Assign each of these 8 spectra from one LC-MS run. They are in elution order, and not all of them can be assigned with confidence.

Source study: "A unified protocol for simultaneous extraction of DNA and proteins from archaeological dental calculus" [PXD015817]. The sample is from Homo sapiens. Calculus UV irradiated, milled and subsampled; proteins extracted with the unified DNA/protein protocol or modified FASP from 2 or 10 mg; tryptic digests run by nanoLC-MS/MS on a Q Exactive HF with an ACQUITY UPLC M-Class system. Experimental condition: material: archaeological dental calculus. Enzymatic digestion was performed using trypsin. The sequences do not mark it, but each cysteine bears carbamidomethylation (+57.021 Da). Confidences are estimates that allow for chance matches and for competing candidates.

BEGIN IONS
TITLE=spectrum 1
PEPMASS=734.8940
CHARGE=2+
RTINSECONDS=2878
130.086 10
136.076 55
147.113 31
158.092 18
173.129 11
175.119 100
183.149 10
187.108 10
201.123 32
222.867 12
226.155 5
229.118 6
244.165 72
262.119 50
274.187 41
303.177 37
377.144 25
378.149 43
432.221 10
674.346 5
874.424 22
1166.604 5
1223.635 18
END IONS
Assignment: VEPLRAELQ(deam)EGAR
How sure: very strong
Fragment matches: y1-17 at 158.092; y1 at 175.119; a2 at 201.123; b2 at 229.118; y3 at 303.177; y4 at 432.221; y6 at 674.346; y8 at 874.424; b10 at 1166.604; b11 at 1223.635

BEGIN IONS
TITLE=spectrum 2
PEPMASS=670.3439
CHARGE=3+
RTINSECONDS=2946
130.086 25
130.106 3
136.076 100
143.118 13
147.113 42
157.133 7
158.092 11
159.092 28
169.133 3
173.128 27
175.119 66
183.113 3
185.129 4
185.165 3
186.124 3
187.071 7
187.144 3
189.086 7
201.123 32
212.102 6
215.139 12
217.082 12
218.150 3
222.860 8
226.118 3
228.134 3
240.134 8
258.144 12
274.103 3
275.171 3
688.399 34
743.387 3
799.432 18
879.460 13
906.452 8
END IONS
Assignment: ISQ(deam)KGLDYASQ(deam)QGTAALQK
How sure: weak
Also possible: ISQ(deam)KGLDYASQQ(deam)GTAALQK (very weak)
Localization is not certain.
Fragment matches (best match): y1-17 at 130.086; imm. Y at 136.076; y1 at 147.113; internal AL-28 at 157.133; a2 at 173.128; b2-18 at 183.113; internal AL at 185.129; internal KG at 186.124; internal SQ(deam)-28 at 189.086; b2 at 201.123; internal SQ(deam) at 217.082; b5^2 at 258.144; y2 at 275.171; y7 at 688.399; b7 at 743.387; y8-17 at 799.432; b8 at 906.452

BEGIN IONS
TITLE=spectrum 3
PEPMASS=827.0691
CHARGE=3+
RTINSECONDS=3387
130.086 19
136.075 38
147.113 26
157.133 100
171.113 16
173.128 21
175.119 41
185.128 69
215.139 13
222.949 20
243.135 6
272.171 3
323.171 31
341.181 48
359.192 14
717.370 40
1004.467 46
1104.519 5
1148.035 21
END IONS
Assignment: AISSIGLECQ(deam)SVTSRGDLATCPR
How sure: moderate
Fragment matches: a2 at 157.133; internal IG at 171.113; y1 at 175.119; b2 at 185.128; internal LE-28 at 215.139; internal LE at 243.135; y2 at 272.171; b4-18 at 341.181; b4 at 359.192; y6 at 717.370; y18^2 at 1004.467; b21^2 at 1104.519; y21^2 at 1148.035

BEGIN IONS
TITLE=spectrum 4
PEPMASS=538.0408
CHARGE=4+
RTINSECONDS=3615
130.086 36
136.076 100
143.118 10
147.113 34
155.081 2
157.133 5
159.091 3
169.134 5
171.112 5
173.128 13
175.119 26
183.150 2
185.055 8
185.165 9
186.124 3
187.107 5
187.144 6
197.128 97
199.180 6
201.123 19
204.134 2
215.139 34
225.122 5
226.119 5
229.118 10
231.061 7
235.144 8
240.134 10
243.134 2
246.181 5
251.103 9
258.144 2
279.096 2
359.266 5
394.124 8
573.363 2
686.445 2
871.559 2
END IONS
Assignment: Q(deam)IN(deam)DYVEKGTQGKIVDLVK
How sure: weak
Also possible: Q(deam)INDYVEKGTQ(deam)GKIVDLVK (very weak)
Localization is not certain.
Fragment matches (best match): y1-17 at 130.086; imm. Y at 136.076; y1 at 147.113; internal KG at 186.124; internal IN(deam)-28 at 201.123; a2 at 215.139; b2-18 at 225.122; internal IN(deam) at 229.118; internal N(deam)D at 231.061; internal EK-18 at 240.134; b2 at 243.134; y2 at 246.181; internal DY-28 at 251.103; internal EK at 258.144; internal DY at 279.096; y3 at 359.266; internal N(deam)DY at 394.124; y5 at 573.363; y6 at 686.445; y8 at 871.559

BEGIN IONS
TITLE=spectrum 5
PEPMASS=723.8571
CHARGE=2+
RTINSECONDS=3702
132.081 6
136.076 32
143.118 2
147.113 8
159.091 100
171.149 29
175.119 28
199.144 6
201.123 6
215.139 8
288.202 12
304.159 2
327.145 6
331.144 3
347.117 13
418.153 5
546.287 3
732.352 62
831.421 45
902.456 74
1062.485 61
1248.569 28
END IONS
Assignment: VVWCAVGEQ(deam)ELR
How sure: strong
Fragment matches: imm. W at 159.091; a2 at 171.149; y1 at 175.119; b2 at 199.144; y2 at 288.202; internal CAV at 331.144; internal WC at 347.117; internal WCA at 418.153; y4 at 546.287; y6 at 732.352; y7 at 831.421; y8 at 902.456; y9 at 1062.485; y10 at 1248.569

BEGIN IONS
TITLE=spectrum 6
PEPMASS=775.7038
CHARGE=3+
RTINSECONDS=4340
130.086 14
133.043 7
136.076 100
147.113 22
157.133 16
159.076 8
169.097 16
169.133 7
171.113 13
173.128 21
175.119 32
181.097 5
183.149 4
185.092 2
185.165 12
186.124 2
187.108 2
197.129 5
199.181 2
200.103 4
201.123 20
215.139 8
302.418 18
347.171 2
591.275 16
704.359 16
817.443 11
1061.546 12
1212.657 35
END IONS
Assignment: SAYCPYSHFPVGAALLTQ(deam)EGR
How sure: strong
Fragment matches: imm. C(cam) at 133.043; imm. Y at 136.076; b2 at 159.076; internal PV-28 at 169.133; y1 at 175.119; y3^2 at 181.097; internal PV at 197.129; internal GAA at 200.103; internal LT at 215.139; y5 at 591.275; y6 at 704.359; y7 at 817.443; y12 at 1212.657

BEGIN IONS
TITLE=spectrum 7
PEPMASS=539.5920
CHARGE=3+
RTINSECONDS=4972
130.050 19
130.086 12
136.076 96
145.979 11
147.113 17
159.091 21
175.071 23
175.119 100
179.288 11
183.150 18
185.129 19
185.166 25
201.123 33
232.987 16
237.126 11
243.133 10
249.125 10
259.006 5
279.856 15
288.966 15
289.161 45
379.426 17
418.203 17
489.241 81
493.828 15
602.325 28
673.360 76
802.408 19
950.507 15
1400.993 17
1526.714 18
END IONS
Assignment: DSPIQ(deam)CIQ(deam)AIAENR
How sure: moderate
Also possible: DSPIQCIQ(deam)AIAENR via the M+1 peak (very weak)
Deamidation and a 13C precursor both add about 1 Da.
Fragment matches (best match): a2 at 175.071; y1 at 175.119; internal AI at 185.129; internal IQ(deam) at 243.133; y2 at 289.161; y3 at 418.203; y4 at 489.241; y5 at 602.325; y6 at 673.360; y7 at 802.408

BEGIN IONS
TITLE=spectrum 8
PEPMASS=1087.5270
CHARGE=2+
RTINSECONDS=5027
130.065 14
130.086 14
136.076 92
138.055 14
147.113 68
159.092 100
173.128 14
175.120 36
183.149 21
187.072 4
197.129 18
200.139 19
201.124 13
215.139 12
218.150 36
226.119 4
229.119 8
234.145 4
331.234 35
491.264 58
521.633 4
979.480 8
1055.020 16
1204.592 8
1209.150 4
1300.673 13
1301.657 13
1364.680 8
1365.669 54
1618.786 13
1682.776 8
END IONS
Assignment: LGM(ox)DGYRGISLANWMCLAK via the M+2 peak
How sure: weak
Also possible: LGM(ox)DGYRGISLAN(deam)WMCLAK via the M+1 peak (very weak)
Deamidation and a 13C precursor both add about 1 Da.
Fragment matches (best match): y1-17 at 130.086; imm. Y at 136.076; y1 at 147.113; imm. W at 159.092; y2-18 at 200.139; y2-17 at 201.124; y2 at 218.150; y3 at 331.234; y4 at 491.264; b13-64 at 1300.673